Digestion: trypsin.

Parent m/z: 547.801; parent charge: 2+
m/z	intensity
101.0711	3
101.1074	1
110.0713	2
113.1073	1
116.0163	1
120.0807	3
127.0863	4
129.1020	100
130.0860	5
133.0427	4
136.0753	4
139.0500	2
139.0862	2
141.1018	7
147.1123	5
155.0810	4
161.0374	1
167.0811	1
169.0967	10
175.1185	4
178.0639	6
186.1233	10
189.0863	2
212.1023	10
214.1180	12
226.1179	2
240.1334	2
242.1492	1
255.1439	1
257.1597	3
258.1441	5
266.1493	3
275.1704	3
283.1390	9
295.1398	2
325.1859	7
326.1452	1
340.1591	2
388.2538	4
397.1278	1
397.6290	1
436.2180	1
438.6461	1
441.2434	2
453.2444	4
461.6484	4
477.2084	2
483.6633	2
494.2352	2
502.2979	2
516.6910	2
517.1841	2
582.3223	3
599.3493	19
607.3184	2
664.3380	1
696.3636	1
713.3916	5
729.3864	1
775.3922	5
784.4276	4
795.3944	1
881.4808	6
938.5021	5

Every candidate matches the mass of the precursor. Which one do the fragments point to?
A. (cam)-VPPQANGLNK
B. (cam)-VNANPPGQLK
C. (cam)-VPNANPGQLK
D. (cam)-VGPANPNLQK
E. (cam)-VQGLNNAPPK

(D)
Matched b and y ions: 3 for A, 3 for B, 3 for C, 11 for D and 2 for E.

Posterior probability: 90%
Peak annotations: imm Q = 101.0711, imm K = 101.1074, internal GP-CO = 127.0863, a1 = 129.1020, y1-NH3 = 130.0860, internal PA-CO = 141.1018, y1 = 147.1123, internal GP = 155.0810, internal PA = 169.0967, a2 = 186.1233, internal NP = 212.1023, b2 = 214.1180, internal GPA = 226.1179, internal LQ = 242.1492, y2-H2O = 257.1597, y2-NH3 = 258.1441, y2 = 275.1704, internal PAN = 283.1390, internal PNL = 325.1859, internal NPN = 326.1452, internal GPAN = 340.1591, y3 = 388.2538, y8++ = 441.2434, internal PNLQ = 453.2444, internal PANPN = 494.2352, y4 = 502.2979, y5-NH3 = 582.3223, y5 = 599.3493, internal PANPNL = 607.3184, y6-NH3 = 696.3636, y6 = 713.3916, y7 = 784.4276, y8 = 881.4808, y9 = 938.5021